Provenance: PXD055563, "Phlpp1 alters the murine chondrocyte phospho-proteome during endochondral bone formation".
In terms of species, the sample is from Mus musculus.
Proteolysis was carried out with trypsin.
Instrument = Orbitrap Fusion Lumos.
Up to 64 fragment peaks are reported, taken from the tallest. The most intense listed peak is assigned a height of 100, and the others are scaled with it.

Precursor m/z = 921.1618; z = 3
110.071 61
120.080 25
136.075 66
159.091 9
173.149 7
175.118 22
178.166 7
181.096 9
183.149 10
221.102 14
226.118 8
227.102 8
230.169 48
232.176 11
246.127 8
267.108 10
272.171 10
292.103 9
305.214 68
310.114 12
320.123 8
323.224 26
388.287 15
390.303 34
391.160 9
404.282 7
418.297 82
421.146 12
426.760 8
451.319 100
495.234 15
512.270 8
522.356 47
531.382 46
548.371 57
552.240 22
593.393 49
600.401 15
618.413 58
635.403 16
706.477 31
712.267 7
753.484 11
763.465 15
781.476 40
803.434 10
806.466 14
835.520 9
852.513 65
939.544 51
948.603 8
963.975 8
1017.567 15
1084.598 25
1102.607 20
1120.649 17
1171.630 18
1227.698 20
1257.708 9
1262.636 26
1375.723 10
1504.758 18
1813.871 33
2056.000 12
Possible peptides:
* (tmtpro)-LLSYASYC(cam)IEHGDLELAAK(tmtpro)	0.99
Formula: C112[13C]14H199N25[15N]4O37S; Backbone bonds with an ion: 17 of 18; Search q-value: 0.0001; Protein: MICOS complex subunit Mic60 (Immt, Q8CAQ8); Species: Mus musculus; Neutral mass: 2760.464 Da
Ion assignments:
110.071: immonium H
136.075: immonium Y
267.108: EH internal
305.214: cleaved tag
310.114: HGD internal
390.303: a1
418.297: b1
451.319: y1
522.356: y2
531.382: b2
593.393: y3
600.401: b3-H2O
618.413: b3
706.477: y4
753.484: a4
763.465: b4-H2O
781.476: b4
835.520: y5
852.513: b5
939.544: b6
948.603: y6
963.975: b14++
1084.598: b7-H2O
1102.607: b7
1120.649: y8
1257.708: y9
1262.636: b8
1375.723: b9
1504.758: b10
1813.871: b13
2056.000: b15